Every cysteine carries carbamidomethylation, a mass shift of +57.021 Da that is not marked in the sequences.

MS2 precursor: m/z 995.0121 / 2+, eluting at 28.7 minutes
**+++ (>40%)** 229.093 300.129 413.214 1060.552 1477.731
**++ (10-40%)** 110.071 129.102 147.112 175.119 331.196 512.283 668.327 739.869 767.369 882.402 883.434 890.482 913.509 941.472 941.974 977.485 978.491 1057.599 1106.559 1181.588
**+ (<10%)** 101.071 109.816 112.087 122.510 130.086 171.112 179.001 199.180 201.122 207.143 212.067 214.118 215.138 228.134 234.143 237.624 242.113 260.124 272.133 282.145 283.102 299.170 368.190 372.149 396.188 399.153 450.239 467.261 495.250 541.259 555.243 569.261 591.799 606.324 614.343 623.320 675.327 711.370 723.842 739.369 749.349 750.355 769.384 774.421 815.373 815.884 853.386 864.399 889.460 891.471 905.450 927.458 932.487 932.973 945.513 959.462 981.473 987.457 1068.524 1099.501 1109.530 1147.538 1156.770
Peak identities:
imm. Q 101.071
imm. H 110.071
y1-H2O 129.102
y1-NH3 130.086
y1 147.112
b2-NH3 212.067
TI internal 215.138
QV internal 228.134
b2 229.093
y2 234.143
a3 272.133
b3-NH3 283.102
NAL internal 299.170
b3 300.129
y3 331.196
b4-NH3 396.188
b4 413.214
b5-NH3 495.250
b5 512.283
y15²⁺ 739.369
y8-NH3 750.355
y8 767.369
y9-H2O 864.399
y9 882.402
y10 981.473
y11 1109.530
y15 1477.731
Peptide candidates: {"NNALVPGTIQVN(+0.98)GHGGQPSK": "near certain, 99%"}
Molecular formula: C84H137N27O29; Calculated mass: 1988.0076 Da; Explained intensity: 44%; Protein: PH-interacting protein (PHIP, Q8WWQ0); Residues whose order the peaks leave open: P6-I9, G13-Q17

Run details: The sample analysed here came from Homo sapiens. Fragmentation type: HCD.